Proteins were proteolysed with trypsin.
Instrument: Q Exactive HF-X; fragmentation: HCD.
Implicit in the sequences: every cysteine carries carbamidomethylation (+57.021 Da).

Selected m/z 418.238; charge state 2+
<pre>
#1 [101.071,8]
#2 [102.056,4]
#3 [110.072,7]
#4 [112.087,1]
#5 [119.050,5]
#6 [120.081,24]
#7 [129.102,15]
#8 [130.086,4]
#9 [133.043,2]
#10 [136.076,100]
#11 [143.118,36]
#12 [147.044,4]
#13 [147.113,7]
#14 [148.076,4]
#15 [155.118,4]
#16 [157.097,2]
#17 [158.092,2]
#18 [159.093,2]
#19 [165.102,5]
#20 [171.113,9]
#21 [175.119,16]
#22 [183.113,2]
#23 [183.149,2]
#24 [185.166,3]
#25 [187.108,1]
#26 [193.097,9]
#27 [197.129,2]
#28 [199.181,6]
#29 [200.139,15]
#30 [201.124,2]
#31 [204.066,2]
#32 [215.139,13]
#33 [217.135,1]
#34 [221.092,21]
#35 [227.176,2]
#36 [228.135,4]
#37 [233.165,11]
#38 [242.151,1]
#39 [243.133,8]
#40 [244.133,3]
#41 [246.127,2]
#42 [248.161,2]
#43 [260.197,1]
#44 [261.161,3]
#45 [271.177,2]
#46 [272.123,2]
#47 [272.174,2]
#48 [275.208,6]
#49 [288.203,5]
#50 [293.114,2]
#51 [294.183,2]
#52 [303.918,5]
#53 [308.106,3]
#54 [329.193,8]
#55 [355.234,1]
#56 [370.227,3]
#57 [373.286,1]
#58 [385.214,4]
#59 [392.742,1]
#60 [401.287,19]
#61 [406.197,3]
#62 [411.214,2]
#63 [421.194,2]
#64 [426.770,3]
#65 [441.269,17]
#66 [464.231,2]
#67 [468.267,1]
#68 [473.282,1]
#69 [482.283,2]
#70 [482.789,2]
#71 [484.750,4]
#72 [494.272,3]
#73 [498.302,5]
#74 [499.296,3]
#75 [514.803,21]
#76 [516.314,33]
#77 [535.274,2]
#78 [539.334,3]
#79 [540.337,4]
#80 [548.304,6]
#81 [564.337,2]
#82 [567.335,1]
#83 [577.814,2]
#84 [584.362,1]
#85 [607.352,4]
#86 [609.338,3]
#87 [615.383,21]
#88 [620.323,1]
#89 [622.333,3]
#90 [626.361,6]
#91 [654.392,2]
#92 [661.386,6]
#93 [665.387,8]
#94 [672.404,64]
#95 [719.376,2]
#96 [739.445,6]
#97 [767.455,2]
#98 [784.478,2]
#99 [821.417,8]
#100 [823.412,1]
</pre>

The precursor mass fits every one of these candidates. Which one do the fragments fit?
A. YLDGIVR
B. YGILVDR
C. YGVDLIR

C, that is, YGVDLIR.

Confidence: confident, 99%
Fragment assignments: [(112.09, "imm. R-NH3"), (129.10, "GV-CO internal"), (136.08, "imm. Y"), (157.10, "GV internal"), (158.09, "y1-NH3+"), (175.12, "y1+"), (193.10, "a2+"), (199.18, "LI-CO internal"), (221.09, "b2+"), (227.18, "LI internal"), (271.18, "y2-NH3+"), (272.12, "GVD internal"), (288.20, "y2+"), (401.29, "y3+"), (441.27, "VDLI internal"), (498.30, "y4-H2O+"), (516.31, "y4+"), (615.38, "y5+"), (654.39, "y6-H2O+"), (672.40, "y6+")]